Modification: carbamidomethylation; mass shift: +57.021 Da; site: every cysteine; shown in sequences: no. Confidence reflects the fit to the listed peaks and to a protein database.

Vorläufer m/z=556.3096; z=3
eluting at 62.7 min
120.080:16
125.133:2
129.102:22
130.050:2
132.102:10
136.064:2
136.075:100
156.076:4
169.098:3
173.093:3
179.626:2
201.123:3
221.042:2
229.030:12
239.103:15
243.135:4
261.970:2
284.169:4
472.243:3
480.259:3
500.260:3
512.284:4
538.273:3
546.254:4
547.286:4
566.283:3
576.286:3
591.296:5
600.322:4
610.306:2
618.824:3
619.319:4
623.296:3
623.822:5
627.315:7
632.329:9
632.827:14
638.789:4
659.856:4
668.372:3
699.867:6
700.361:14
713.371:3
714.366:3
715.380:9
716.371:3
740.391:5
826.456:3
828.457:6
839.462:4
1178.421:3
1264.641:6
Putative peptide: KFVGDPALVLN[+0.9840]DIHK, 0.98
Mods: deamidation on N11 | Chemical formula: C77H123N19O22 | Mass error: -1.2 ppm | Bonds covered: 7 of 14 | Organism: Homo sapiens | Order not fixed by the main ion series: K1-D5, P6-A7, D12-I13, H14-K15
Identified fragments: {"Imm-F": 120.080, "y1-H2O": 129.102, "y2": 284.169, "y4": 512.284, "b5": 547.286, "y5": 627.315, "b7": 715.380, "y6": 740.391, "b8": 828.457, "y7": 839.462}

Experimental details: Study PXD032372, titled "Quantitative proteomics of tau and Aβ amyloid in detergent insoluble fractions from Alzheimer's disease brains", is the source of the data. The sample was obtained from Homo sapiens. Experimental condition: material: frontal cortex; clinical group: Alzheimer's disease. The digest was prepared with Lys-N. Precursors were fragmented using HCD; instrument: Orbitrap Eclipse.